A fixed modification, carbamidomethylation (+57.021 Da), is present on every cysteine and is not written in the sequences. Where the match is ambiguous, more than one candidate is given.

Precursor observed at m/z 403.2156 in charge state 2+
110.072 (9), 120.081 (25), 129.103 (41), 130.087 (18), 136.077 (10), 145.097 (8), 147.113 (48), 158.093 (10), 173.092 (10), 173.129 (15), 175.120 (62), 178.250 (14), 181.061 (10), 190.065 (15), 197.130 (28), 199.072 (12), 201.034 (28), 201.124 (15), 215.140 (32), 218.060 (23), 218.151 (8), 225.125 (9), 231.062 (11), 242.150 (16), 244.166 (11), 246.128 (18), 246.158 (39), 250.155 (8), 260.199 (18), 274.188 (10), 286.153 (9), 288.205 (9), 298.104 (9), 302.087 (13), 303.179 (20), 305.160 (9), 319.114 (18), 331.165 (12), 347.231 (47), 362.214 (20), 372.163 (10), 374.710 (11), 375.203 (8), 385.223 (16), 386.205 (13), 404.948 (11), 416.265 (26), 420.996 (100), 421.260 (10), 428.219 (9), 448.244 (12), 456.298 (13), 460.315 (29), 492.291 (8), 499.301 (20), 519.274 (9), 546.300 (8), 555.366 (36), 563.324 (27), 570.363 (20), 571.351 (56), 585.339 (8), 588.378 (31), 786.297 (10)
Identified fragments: y1 +K = 147.113, y2 +L = 260.199, y3 +S = 347.231, y4 +L = 460.315, y5 +Q = 588.378, y6^2+ +C = 374.710, b2 +GC = 218.060, y1-18 = 129.103, y1-17 = 130.087, y5-18 = 570.363, y5-17 = 571.351, a2 = 190.065
Candidate peptides: {"GCQLSLK": "99%"}
Modified residues: only the fixed ones
Elemental formula: C33H60N10O11S
Calculated monoisotopic mass: 804.4164 Da
Precursor error: +0.3 ppm
Bond coverage: 6 of 6
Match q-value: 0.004
Taxon: Caenorhabditis elegans
Measured neutral mass: 804.417 Da

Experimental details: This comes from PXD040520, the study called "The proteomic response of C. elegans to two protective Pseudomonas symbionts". organism=Caenorhabditis elegans. Recorded for this sample: material: whole body; genotype: wild type; treatment: Pseudomonas lurida MYb11; time: 12 h post L4 (young adult); medium: peptone-free medium plates. Digestion was done with trypsin. Recorded with HCD fragmentation (instrument: Orbitrap Fusion Lumos).